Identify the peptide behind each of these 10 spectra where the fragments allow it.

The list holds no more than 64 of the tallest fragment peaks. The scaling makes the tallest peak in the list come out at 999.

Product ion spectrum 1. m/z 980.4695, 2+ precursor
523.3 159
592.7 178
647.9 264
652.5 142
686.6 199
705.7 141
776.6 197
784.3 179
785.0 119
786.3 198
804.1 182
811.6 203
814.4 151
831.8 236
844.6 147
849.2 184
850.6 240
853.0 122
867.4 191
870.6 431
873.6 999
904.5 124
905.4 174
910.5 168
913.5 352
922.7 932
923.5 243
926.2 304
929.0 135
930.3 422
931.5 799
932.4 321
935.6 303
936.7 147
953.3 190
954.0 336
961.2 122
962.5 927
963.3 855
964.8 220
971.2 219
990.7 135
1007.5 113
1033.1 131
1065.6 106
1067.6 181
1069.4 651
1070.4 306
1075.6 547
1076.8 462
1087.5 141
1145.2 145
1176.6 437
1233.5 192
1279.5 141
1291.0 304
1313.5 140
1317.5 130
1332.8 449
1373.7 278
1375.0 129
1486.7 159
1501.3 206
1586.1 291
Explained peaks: 705.7 = y(7); 776.6 = y(8); 873.6 = y(9); 1075.6 = y(11); 1176.6 = y(12); 1233.5 = y(13); 1291.0 = y(14); 804.1 = y(17)²⁺; 930.3 = y(19)²⁺; 784.3 = b(8); 1087.5 = b(11); 1373.7 = y(15)-H2O; 652.5 = b(6)-H2O; 867.4 = b(9)-H2O; 931.5 = prec-H3PO4²⁺; 1076.8 = y(11) M+1
Peptide: TT[Phospho]ATNTGGTTTPAITTTAAK
Probability correct: 40%
Also possible: TTAT[Phospho]NTGGTTTPAITTTAAK 25%; T[Phospho]TATNTGGTTTPAITTTAAK 20%; TTATNT[Phospho]GGTTTPAITTTAAK 15%

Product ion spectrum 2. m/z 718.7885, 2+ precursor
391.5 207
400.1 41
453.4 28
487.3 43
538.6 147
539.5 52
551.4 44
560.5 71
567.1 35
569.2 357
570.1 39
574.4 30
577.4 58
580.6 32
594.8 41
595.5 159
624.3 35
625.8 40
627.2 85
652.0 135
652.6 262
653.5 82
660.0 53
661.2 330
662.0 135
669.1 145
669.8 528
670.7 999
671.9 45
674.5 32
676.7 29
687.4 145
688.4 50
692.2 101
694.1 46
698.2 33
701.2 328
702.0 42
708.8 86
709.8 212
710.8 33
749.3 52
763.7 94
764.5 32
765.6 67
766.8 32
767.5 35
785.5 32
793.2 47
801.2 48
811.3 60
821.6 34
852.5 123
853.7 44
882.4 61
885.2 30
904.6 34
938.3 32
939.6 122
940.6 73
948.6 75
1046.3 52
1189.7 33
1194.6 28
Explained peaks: 391.5 = y(3); 538.6 = y(4); 652.6 = y(5); 765.6 = y(6); 852.5 = y(7); 939.6 = y(8); 785.5 = b(7); 569.2 = y(10)-H3PO4²⁺; 487.3 = b(5)-H3PO4; 574.4 = b(6)-H3PO4; 687.4 = b(7)-H3PO4; 767.5 = b(7)-H2O; 948.6 = b(9)-H3PO4; 669.8 = prec-H3PO4²⁺; 709.8 = prec-H2O²⁺; 539.5 = y(4) M+1; 653.5 = y(5) M+1; 688.4 = b(7)-H3PO4 M+1; 766.8 = y(6) M+1; 853.7 = y(7) M+1; 940.6 = y(8) M+1
Peptide: SDS[Phospho]QSSLNFSER
Probability correct: 50%
Also possible: S[Phospho]DSQSSLNFSER 40%

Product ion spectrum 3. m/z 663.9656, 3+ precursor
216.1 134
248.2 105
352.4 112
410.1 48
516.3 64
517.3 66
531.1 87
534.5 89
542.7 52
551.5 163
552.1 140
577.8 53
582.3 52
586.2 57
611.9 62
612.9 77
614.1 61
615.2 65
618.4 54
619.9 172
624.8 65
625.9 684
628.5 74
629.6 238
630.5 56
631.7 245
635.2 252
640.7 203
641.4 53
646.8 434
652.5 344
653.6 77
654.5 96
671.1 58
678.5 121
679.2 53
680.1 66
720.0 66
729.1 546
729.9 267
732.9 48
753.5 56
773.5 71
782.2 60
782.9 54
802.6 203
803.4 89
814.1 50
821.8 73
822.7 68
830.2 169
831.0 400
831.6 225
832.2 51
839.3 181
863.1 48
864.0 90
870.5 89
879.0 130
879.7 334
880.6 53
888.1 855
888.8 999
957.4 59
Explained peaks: 248.2 = y(2); 352.4 = y(6)²⁺; 551.5 = y(10)²⁺; 678.5 = y(12)²⁺; 729.1 = y(13)²⁺; 802.6 = y(14)²⁺; 831.0 = y(15)²⁺; 888.1 = y(16)²⁺; 216.1 = b(2); 625.9 = y(11)-H2O²⁺; 680.1 = y(13)-H3PO4²⁺; 753.5 = y(14)-H3PO4²⁺; 879.0 = y(16)-H2O²⁺; 516.3 = b(5)-H2O; 631.7 = prec-H3PO4³⁺
Peptide: SQNGFTSS[Phospho]PADDVKVETK
Probability correct: 90%
Also possible: SQNGFTS[Phospho]SPADDVKVETK 10%
Explained intensity: 38%

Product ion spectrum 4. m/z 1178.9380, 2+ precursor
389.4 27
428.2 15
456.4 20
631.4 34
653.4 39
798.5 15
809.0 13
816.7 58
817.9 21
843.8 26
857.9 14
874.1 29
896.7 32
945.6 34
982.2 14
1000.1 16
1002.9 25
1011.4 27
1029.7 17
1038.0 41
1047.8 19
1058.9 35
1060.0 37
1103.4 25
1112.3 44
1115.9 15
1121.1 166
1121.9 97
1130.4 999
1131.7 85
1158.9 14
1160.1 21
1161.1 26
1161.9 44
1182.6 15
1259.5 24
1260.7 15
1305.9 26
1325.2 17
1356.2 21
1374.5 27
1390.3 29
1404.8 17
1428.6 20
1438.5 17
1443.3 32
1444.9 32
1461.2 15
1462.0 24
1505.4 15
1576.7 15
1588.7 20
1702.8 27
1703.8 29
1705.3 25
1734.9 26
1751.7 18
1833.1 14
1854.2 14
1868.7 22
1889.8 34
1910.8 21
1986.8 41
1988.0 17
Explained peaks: 389.4 = y(4); 653.4 = y(6); 816.7 = y(7); 945.6 = y(8); 1986.8 = y(18); 1702.8 = y(16)-H3PO4; 1038.0 = y(20)-H3PO4²⁺; 798.5 = b(9)-H3PO4; 1130.4 = prec-H3PO4²⁺; 817.9 = y(7) M+1; 1703.8 = y(16)-H3PO4 M+1; 1988.0 = y(18) M+1
Peptide: SPADGEGS[Phospho]DSDEANEYYTGGQK
Probability correct: 50%
Also possible: S[Phospho]PADGEGSDSDEANEYYTGGQK 45%

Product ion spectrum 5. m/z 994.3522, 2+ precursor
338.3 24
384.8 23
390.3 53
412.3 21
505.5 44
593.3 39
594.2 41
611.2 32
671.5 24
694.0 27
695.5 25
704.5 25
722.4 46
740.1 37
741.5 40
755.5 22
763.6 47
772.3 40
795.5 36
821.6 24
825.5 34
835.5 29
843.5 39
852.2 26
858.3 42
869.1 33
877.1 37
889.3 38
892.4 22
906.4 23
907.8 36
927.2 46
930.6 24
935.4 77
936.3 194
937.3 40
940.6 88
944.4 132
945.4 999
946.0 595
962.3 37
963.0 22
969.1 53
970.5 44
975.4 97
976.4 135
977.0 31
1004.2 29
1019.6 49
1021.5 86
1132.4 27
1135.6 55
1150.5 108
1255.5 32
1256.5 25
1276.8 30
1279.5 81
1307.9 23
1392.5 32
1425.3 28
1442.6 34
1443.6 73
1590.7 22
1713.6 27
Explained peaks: 390.3 = y(4); 505.5 = y(5); 892.4 = y(8); 1021.5 = y(9); 1150.5 = y(10); 1279.5 = y(11); 1442.6 = y(12); 795.5 = y(13)²⁺; 1713.6 = b(14); 1132.4 = y(10)-H2O; 611.2 = b(6)-H3PO4; 945.4 = prec-H3PO4²⁺
Peptide: SSGS[Phospho]FYEEEEEEDDGAK
Probability correct: 65%
Also possible: S[Phospho]SGSFYEEEEEEDDGAK 25%; SS[Phospho]GSFYEEEEEEDDGAK 10%

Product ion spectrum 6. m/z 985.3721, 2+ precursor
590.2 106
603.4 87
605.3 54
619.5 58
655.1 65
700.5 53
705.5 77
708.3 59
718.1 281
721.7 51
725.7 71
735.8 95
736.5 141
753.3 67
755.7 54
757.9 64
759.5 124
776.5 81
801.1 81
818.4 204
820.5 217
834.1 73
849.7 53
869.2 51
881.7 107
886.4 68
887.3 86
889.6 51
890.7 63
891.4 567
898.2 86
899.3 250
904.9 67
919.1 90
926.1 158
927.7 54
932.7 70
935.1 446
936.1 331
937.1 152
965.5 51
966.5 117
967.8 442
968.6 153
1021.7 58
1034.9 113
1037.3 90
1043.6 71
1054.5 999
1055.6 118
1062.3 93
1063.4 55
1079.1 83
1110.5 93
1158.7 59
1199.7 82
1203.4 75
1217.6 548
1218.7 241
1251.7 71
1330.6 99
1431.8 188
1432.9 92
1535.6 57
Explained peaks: 590.2 = y(5); 705.5 = y(6); 820.5 = y(7); 891.4 = y(8); 1054.5 = y(9); 1217.6 = y(10); 1330.6 = y(11); 1431.8 = y(12); 753.3 = b(6); 818.4 = b(7)-H3PO4; 899.3 = b(7)-NH3; 1055.6 = y(9) M+1; 1218.7 = y(10) M+1; 1432.9 = y(12) M+1
Peptide: QNS[Phospho]ETLYYADDEDGNR
Probability correct: 95%
Explained intensity: 42%

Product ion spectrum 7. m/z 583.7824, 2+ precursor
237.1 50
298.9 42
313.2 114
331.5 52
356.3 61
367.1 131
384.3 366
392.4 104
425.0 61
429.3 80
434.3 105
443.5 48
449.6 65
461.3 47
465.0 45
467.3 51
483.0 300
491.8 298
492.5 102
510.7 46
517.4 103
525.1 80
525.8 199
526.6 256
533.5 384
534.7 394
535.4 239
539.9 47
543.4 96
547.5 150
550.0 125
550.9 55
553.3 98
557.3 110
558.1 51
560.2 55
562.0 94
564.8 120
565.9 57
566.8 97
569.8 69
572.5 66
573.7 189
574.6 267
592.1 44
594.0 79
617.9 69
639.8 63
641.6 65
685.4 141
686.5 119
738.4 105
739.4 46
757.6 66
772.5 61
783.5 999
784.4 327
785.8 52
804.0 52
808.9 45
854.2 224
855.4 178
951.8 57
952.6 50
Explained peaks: 429.3 = y(3); 783.5 = y(7); 392.4 = y(7)²⁺; 854.2 = y(8); 491.8 = y(9)²⁺; 313.2 = b(3); 384.3 = b(4); 738.4 = b(8); 685.4 = y(7)-H3PO4; 483.0 = y(9)-H2O²⁺; 367.1 = b(4)-NH3; 356.3 = a(4); 534.7 = prec-H3PO4²⁺; 739.4 = b(8) M+1; 784.4 = y(7) M+1
Peptide: LAQAPSGISS[Phospho]R
Probability correct: 50%
Also possible: LAQAPSGIS[Phospho]SR 50%

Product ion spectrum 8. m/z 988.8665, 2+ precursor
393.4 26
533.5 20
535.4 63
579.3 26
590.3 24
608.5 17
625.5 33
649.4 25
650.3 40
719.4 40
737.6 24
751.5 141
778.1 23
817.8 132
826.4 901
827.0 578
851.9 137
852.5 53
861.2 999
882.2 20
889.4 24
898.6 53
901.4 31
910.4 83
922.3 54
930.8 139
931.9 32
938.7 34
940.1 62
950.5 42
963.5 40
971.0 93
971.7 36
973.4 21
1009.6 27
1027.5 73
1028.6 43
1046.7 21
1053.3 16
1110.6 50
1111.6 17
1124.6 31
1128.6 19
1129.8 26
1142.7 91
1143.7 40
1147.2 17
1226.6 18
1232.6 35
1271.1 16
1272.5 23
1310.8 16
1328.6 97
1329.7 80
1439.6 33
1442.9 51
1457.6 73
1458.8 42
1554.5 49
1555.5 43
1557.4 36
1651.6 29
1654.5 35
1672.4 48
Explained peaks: 535.4 = y(5); 650.3 = y(6); 751.5 = y(7); 898.6 = y(8); 1027.5 = y(9); 1142.7 = y(10); 1328.6 = y(12); 1457.6 = y(13); 778.1 = y(14)²⁺; 826.4 = y(15)²⁺; 649.4 = b(6); 950.5 = b(9); 1226.6 = b(11); 1009.6 = y(9)-H2O; 1124.6 = y(10)-H2O; 1439.6 = y(13)-H2O; 861.2 = y(16)-H3PO4²⁺; 608.5 = b(7)-H3PO4; 737.6 = b(8)-H3PO4; 852.5 = b(9)-H3PO4; 1128.6 = b(11)-H3PO4; 1654.5 = b(15)-H2O; 1028.6 = y(9) M+1; 1143.7 = y(10) M+1; 1329.7 = y(12) M+1; 1458.8 = y(13) M+1
Peptide: ASS[Phospho]PPEGEDEFTDDDGTK
Probability correct: 80%
Also possible: AS[Phospho]SPPEGEDEFTDDDGTK 20%

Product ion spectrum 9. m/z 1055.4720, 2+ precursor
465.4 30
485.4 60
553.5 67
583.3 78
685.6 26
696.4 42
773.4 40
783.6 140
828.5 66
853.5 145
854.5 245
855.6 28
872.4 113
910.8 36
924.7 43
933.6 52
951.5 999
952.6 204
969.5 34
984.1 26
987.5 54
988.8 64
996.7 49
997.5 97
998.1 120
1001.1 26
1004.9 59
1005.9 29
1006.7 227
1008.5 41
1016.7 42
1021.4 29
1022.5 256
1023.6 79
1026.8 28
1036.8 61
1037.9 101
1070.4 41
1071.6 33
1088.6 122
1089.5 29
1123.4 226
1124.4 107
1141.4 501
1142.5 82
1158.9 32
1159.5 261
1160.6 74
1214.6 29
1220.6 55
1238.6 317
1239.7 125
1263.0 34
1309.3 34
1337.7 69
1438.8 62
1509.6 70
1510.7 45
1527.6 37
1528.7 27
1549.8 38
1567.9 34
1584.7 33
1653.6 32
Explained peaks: 583.3 = y(5); 696.4 = y(6); 951.5 = y(9); 1022.5 = y(10); 1123.4 = y(11); 1238.6 = y(12); 1337.7 = y(13); 1438.8 = y(14); 998.1 = y(19)²⁺; 773.4 = b(7); 872.4 = b(8); 987.5 = b(9); 1088.6 = b(10); 1159.5 = b(11); 1584.7 = b(16); 485.4 = y(5)-H3PO4; 853.5 = y(9)-H3PO4; 1220.6 = y(12)-H2O; 1549.8 = y(15)-H2O; 1070.4 = b(10)-H2O; 854.5 = y(8) or b(8)-H2O; 1006.7 = prec-H3PO4²⁺; 952.6 = y(9) M+1; 1023.6 = y(10) M+1; 1089.5 = b(10) M+1; 1124.4 = y(11) M+1; 1160.6 = b(11) M+1
Peptide: DGQIEETVDTAPASLGS[Phospho]PSR
Probability correct: 60%
Also possible: DGQIEETVDTAPASLGSPS[Phospho]R 35%

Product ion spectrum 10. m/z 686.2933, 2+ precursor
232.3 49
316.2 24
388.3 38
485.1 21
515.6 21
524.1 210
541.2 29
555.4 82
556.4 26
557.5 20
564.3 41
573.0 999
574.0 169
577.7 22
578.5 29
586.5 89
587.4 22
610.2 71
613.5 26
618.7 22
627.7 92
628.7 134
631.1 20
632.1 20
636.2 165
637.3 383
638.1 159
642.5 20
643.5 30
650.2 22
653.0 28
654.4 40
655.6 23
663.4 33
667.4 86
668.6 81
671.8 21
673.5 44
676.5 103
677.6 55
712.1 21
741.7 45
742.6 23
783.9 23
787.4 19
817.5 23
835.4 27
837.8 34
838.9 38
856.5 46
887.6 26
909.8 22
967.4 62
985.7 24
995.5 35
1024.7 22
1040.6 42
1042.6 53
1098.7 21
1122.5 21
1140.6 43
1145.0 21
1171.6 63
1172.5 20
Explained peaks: 232.3 = y(2); 388.3 = y(4); 555.4 = y(5); 654.4 = y(6); 856.5 = y(8); 985.7 = y(9); 1171.6 = y(11); 586.5 = y(11)²⁺; 817.5 = b(8); 1140.6 = b(11); 643.5 = y(7)-H3PO4; 887.6 = y(9)-H3PO4; 1042.6 = b(11)-H3PO4; 1122.5 = b(11)-H2O; 637.3 = prec-H3PO4²⁺; 1172.5 = y(11) M+1
Peptide: SLGEEDSVS[Phospho]GVGR
Probability correct: 98%
Explained intensity: 24%

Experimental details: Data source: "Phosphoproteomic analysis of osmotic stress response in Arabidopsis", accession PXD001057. Species: Arabidopsis thaliana. The study identifies Arabidopsis proteins whose phosphorylation changes quickly after hyperosmotic stress (5 min of 0.3 M mannitol). Discovery runs used reciprocal 15N metabolic labeling, each run mixing a treated and a control sample. SCX fractions of the soluble fraction were TiO2-enriched and analysed on an LTQ Orbitrap; targeted SRM validation was done separately. Instrument: LTQ Orbitrap. Expect fragment mass errors of up to 0.5 m/z.